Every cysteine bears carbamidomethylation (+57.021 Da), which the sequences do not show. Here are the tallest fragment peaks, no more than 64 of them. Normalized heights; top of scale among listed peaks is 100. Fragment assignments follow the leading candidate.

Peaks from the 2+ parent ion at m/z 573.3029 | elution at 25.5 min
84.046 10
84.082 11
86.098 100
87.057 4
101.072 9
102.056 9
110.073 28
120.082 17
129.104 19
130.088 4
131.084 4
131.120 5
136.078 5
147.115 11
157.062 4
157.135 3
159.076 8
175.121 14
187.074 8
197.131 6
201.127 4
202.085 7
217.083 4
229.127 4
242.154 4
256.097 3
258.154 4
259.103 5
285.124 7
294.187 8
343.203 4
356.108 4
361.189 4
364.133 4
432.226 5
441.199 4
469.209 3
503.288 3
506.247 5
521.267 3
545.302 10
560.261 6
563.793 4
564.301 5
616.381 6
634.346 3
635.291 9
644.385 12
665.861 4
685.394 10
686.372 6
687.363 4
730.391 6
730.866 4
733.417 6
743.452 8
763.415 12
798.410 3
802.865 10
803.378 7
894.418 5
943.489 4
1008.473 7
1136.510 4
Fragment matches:
y1	175.121
y3	361.189
y4	432.226
y5	545.302
y6	644.385
y7	743.452
b2	187.074
b3-H2O	256.097
a2	159.076
prec-H2O^2	564.301
internal LAG	242.154
imm E-H2O	84.046
imm L/I	86.098
imm E	102.056
Leading candidate: DASEVVLAGER (prob. 0.99)
Modifications: none
Molecular formula: C47H80N14O19
Theoretical neutral mass: 1144.5724 Da
Precursor mass error: +16.4 ppm
Bonds covered: 7 of 10
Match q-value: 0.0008
Protein match: E3 ubiquitin-protein ligase UHRF1 (UHRF1, Q96T88)
Species: Homo sapiens
Neutral mass: 1144.591 Da
Specificity: one end was not made by the enzyme
Order not fixed by the main ion series: D1-A2, S3-E4, G9-E10

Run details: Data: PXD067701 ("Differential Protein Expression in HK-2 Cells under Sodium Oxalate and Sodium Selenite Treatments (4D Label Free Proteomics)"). Source species: Homo sapiens. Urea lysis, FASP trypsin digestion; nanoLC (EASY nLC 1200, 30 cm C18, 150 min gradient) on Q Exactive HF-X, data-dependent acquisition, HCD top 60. Sample details: strain: HK-2; material: cells; treatment: sodium oxalate. Protein digestion was performed with trypsin. The data were collected using HCD fragmentation.